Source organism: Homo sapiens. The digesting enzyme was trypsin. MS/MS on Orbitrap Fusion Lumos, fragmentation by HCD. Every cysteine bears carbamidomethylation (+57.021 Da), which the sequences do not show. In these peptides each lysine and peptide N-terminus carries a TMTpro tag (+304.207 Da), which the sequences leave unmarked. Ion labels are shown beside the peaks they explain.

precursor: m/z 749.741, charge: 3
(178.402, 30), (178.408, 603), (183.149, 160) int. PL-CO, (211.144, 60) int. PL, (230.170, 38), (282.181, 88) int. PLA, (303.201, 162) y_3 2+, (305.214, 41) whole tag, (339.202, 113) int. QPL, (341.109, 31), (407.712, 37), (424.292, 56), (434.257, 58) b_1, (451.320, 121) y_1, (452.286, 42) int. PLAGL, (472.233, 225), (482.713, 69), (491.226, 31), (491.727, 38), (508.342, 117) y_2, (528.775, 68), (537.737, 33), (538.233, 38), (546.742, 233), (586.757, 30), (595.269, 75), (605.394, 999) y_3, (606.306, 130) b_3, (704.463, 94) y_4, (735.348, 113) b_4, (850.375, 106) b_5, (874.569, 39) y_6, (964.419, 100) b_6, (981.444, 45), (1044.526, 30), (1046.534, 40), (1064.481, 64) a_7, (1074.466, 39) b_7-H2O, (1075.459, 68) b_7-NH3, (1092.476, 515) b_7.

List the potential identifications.
EGDEDNQPLAGLVPGK, 0.99

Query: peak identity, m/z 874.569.
What appears at m/z 874.569 is y_6, namely the last 6 residues (GLVPGK), charge 1+.

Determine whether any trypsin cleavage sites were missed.
None present.

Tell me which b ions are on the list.
b1, b3, b4, b5, b6 and b7.

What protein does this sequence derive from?
Protein PALS1 (PALS1, Q8N3R9), residues 395 to 410.